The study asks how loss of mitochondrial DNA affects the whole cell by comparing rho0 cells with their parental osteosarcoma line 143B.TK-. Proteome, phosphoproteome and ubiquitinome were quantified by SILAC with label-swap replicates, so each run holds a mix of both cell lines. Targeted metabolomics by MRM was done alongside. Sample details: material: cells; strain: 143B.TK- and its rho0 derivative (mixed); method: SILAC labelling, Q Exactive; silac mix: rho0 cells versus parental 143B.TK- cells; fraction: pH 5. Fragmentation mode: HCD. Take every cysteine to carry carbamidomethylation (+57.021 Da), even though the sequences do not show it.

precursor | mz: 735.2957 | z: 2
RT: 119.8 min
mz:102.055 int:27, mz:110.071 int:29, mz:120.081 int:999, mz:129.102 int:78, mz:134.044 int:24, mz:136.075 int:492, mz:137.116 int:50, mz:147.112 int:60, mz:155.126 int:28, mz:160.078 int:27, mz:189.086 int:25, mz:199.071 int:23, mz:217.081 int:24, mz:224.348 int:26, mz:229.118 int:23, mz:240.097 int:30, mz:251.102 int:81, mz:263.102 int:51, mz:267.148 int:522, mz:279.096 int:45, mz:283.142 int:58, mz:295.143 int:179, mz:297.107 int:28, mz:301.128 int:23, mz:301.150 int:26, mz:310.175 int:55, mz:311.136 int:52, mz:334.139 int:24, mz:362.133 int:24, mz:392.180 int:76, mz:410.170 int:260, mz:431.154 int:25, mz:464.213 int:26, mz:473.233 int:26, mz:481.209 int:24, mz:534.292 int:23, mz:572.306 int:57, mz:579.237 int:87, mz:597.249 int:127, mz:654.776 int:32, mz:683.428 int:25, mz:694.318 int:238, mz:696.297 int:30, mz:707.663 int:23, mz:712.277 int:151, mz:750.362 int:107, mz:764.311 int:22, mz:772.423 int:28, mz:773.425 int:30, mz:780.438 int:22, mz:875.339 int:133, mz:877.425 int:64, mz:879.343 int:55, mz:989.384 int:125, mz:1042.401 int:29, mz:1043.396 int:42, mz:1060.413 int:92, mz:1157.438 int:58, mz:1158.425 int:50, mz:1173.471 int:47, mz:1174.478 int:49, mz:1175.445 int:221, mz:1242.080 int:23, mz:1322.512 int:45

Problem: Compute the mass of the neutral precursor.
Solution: The m/z less the proton mass (1.00728), all multiplied by 2, is 1468.577 Da.

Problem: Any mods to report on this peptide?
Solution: Yes. Modification(s): deamidation on N12.

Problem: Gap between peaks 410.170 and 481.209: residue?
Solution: Peak-to-peak difference 71.039; matches alanine (A), residue mass 71.037.

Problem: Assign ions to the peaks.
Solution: 120.08: Imm-F, 134.04: y1, 136.08: Imm-Y, 263.10: int. FD, 267.15: a2, 279.10: y2-H2O, 295.14: b2, 297.11: y2, 301.15: int. DGK, 334.14: int. FDA, 410.17: b3, 464.21: int. YDGK, 481.21: b4, 579.24: y5-H2O, 597.25: y5, 712.28: y6, 875.34: y7, 989.38: y8, 1042.40: y9-H2O, 1043.40: y9-NH3, 1060.41: y9, 1157.44: y10-H2O, 1158.43: y10-NH3, 1173.47: b10, 1174.48: b10 13C, 1175.45: y10, 1322.51: y11

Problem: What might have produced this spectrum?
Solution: FFDANYDGKDYN[Deamidated] 99%

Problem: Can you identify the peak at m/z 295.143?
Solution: It is b2 at m/z 295.143: the first 2 residues (FF), charge 1+.